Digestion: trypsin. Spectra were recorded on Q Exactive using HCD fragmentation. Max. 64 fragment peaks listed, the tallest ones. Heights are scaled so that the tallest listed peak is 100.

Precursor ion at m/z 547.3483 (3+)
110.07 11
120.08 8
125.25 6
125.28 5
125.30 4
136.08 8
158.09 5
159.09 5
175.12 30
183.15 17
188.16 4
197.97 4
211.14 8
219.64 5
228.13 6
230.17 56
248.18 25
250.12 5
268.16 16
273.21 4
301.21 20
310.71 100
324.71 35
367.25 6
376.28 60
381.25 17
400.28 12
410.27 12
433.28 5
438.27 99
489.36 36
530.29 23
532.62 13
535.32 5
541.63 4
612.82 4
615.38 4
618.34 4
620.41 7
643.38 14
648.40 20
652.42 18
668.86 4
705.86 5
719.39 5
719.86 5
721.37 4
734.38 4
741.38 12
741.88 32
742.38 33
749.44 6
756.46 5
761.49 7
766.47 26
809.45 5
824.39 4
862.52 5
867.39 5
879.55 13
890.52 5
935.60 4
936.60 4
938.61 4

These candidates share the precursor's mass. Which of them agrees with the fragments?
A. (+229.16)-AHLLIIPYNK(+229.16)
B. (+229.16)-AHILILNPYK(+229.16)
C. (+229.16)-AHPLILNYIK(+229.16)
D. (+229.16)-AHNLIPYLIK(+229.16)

Candidate C, (+229.16)-AHPLILNYIK(+229.16).

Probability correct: 99%
What each peak is: 376.28 -> y(1); 489.36 -> y(2); 652.42 -> y(3); 766.47 -> y(4); 879.55 -> y(5); 301.21 -> b(1); 438.27 -> b(2); 219.64 -> b(2)(2+); 535.32 -> b(3); 268.16 -> b(3)(2+); 648.40 -> b(4); 324.71 -> b(4)(2+); 761.49 -> b(5); 381.25 -> b(5)(2+); 749.44 -> y(4)-NH3; 862.52 -> y(5)-NH3; 273.21 -> a(1); 410.27 -> a(2); 620.41 -> a(4); 183.15 -> int. PL-CO; 211.14 -> int. PL; 228.13 -> int. LN; 110.07 -> H immonium; 136.08 -> Y immonium; 230.17 -> whole tag